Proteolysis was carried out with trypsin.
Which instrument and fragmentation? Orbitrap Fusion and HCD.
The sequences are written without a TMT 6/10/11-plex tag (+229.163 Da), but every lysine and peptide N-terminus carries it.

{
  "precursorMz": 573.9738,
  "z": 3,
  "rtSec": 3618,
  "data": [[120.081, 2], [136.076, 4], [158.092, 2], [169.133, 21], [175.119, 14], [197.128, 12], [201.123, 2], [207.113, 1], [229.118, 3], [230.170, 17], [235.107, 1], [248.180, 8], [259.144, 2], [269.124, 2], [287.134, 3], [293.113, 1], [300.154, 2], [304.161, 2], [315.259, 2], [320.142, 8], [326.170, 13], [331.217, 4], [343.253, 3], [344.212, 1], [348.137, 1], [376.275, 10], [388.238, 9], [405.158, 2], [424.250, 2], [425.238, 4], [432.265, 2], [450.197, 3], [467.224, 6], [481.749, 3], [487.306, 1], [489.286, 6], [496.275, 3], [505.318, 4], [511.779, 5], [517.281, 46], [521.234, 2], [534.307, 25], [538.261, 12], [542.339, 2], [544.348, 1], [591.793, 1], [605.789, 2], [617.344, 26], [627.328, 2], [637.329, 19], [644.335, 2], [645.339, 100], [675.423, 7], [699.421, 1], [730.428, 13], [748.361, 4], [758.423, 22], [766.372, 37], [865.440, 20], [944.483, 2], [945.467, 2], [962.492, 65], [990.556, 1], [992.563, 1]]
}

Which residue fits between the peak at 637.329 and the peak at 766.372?
They sit 129.043 apart, and that matches glutamate (E) (residue mass 129.043).

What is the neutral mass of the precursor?
The m/z less the proton mass (1.00728), all multiplied by 3, is 1718.900 Da.

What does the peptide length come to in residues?
It contains 13 residues.

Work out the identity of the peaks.
175.119: y(1) +R
304.161: y(2) +E
467.224: y(3) +Y
538.261: y(4) +A
637.329: y(5) +V
766.372: y(6) +E
865.440: y(7) +V
962.492: y(8) +P
481.749: y(8)++
331.217: b(1) +T
388.238: b(2) +G
517.281: b(3) +E
645.339: b(4) +Q
758.423: b(5) +I
158.092: y(1)-NH3
287.134: y(2)-NH3
450.197: y(3)-NH3
521.234: y(4)-NH3
748.361: y(6)-H2O
944.483: y(8)-H2O
945.467: y(8)-NH3
627.328: b(4)-H2O
489.286: a(3)
617.344: a(4)
730.428: a(5)
169.133: int(PV-CO)
197.128: int(PV)
201.123: int(VE-CO)
207.113: int(AY-CO)
229.118: int(VE)
235.107: int(AY)
293.113: int(YE)
300.154: int(EVA)
326.170: int(PVE)
425.238: int(PVEV)
496.275: int(PVEVA)
136.076: Y immonium
230.170: tag ion

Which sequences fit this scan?
TGEQIPVEVAYER, firm, 99%

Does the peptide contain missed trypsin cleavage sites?
Missed cleavages: none.

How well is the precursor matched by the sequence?
Error in ppm: -2.7 (calculated m/z 573.9753).